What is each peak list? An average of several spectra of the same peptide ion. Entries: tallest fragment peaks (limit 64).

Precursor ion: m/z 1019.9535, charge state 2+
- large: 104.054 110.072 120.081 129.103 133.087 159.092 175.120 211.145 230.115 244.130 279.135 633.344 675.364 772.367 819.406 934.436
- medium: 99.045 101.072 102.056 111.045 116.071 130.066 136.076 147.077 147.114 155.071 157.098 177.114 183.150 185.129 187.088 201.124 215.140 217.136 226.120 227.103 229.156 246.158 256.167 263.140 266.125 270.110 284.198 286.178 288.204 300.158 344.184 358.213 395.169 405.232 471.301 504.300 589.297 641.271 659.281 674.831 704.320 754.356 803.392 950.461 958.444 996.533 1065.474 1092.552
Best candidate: AGHEYTLWM(ox)DGEEVMVR, favoured, 65% or AGHEYTLW(ox)MDGEEVMVR, outside chance, 35%
The fragments leave the site open.
Fragment matches for the first candidate:
101.072	a2+
102.056	immonium E
104.054	immonium M
110.072	immonium H
136.076	immonium Y
159.092	immonium W
175.120	y1+
266.125	b3+
395.169	b4+
405.232	y3+
504.300	y4+
633.344	y5+
641.271	b6-H2O+
659.281	b6+
754.356	b7-H2O+
772.367	b7+
819.406	y7+
934.436	y8+
958.444	b8+

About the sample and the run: Source organism: Escherichia coli. Peptides were fragmented with HCD.